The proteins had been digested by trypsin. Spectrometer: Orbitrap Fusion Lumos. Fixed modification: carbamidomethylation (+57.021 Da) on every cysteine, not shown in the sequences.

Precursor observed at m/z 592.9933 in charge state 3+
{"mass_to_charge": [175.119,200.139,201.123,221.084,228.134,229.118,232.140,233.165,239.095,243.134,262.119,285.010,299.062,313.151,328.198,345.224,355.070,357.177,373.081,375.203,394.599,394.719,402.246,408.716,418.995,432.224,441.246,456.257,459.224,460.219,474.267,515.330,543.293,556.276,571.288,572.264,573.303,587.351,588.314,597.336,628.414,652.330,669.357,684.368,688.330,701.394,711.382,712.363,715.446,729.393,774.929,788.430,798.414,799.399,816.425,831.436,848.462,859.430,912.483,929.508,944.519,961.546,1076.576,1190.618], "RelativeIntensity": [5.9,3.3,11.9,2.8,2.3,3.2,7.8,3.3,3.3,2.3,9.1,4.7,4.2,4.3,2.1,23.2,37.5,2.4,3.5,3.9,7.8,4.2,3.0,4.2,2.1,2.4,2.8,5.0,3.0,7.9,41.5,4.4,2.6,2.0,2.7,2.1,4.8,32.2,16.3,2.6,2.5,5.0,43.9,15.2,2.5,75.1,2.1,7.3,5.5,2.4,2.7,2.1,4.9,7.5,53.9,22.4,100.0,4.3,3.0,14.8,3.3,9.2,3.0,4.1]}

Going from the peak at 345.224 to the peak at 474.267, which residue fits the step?
Peak-to-peak difference 129.043; matches glutamate (E), residue mass 129.043.

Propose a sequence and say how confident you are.
DIKPTNFLFNLELGR (almost certain)

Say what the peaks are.
* 175.119 = y1
* 200.139 = internal NL-CO
* 201.123 = a2
* 228.134 = internal NL
* 229.118 = b2
* 232.140 = y2
* 243.134 = internal LE
* 262.119 = internal NF
* 313.151 = internal PTN
* 328.198 = y3-NH3
* 345.224 = y3
* 357.177 = internal NLE
* 375.203 = internal NFL
* 408.716 = b7(2+)
* 441.246 = internal KPTN
* 456.257 = y4-H2O
* 460.219 = internal PTNF
* 474.267 = y4
* 573.303 = internal PTNFL
* 587.351 = y5
* 652.330 = b6-NH3
* 669.357 = b6
* 684.368 = y6-NH3
* 701.394 = y6
* 774.929 = y13(2+)
* 788.430 = a7
* 798.414 = b7-H2O
* 799.399 = b7-NH3
* 816.425 = b7
* 831.436 = y7-NH3
* 848.462 = y7
* 912.483 = b8-NH3
* 929.508 = b8
* 944.519 = y8-NH3
* 961.546 = y8
* 1076.576 = b9
* 1190.618 = b10